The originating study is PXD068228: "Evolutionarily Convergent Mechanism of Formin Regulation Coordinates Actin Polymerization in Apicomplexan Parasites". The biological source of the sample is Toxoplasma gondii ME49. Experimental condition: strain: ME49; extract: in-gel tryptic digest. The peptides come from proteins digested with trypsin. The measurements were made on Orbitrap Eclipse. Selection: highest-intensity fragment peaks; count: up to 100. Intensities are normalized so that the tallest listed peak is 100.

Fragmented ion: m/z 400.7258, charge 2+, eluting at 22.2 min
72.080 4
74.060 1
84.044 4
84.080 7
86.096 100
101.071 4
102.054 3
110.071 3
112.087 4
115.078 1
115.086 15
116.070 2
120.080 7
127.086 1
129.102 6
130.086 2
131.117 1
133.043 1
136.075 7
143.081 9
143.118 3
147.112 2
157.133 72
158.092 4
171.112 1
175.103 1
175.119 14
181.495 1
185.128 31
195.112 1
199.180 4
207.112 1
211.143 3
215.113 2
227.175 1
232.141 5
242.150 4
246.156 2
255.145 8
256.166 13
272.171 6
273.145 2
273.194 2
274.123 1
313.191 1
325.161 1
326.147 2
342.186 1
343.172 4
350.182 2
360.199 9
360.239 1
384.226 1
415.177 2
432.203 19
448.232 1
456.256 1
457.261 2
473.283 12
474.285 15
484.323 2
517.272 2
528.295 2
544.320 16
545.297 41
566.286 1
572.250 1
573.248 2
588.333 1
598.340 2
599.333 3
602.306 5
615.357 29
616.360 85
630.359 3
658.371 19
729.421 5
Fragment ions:
86.096,Imm-L/I
112.087,Imm-R-NH3
115.086,a2
133.043,Imm-C(cam)
143.081,b2
158.092,y1-NH3
175.119,y1
255.145,y2-NH3
256.166,b3
272.171,y2
273.145,y4++
415.177,y3-NH3
432.203,y3
658.371,y5
Proposed sequence: AAILC(cam)PR [99%]
Mods: carbamidomethylation on C5
Precursor error: -0.5 ppm
Cleavages seen: 5 of 6
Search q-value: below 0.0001
Protein: DUF1764 domain-containing protein (TGME49_306195, S8EYM0)
Organism: Toxoplasma gondii
Probable co-eluting peptide: ALAALQGR, charge 2, m/z 400.24; its peaks: b2 185.128, y2 232.141, y3 360.199, y4 473.283, y5 544.320, y6 615.357